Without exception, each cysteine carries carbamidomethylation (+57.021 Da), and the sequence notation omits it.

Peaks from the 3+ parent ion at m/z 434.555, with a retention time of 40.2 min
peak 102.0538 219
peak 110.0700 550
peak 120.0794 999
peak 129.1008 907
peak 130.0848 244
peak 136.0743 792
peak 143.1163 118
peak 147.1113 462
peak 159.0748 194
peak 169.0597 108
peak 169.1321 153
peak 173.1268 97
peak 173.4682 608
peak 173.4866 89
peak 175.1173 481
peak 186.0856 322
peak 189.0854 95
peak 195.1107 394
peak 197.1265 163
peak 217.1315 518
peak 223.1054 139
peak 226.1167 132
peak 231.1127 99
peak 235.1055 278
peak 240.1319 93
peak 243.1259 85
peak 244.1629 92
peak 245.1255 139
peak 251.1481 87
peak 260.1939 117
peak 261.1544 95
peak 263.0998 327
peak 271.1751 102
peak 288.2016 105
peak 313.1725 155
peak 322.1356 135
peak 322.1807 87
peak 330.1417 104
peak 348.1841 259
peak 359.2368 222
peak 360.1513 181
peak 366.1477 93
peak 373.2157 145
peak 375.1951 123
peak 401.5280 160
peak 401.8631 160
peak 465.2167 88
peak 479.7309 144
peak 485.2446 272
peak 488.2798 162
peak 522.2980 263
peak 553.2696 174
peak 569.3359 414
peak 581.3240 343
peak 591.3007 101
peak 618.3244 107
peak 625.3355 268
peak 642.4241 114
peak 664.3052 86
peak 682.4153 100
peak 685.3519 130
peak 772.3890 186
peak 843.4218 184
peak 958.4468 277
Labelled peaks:
147.1113,y1 +K
261.1544,y2 +N
348.1841,y3 +S
485.2446,y4 +H
243.1259,y4^2
685.3519,y6 +SL
772.3890,y7 +S
843.4218,y8 +A
958.4468,y9 +D
479.7309,y9^2
553.2696,y10^2 +F
401.5280,y11^3 +P
197.1265,b2 +VP
129.1008,y1-H2O
130.0848,y1-NH3
169.1321,a2
360.1513,PFD internal
110.0700,immonium H
120.0794,immonium F
401.8631,y11^3 isotope
Match: VPFDASSLHSNK
Confidence: 99%
Molecular formula: C57H88N16O19
Matched intensity: 40%
Bonds covered: 10 of 11
Residues the ladder does not order: S7-L8

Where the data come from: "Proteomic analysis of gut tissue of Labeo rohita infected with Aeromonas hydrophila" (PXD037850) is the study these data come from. The sample was prepared from Labeo rohita. Experimental condition: material: intestine tissue; treatment: vehicle (PBS injection); time: 48 hours post infection. Cleavage enzyme: trypsin. The instrument was Orbitrap Fusion, and the fragmentation method was HCD.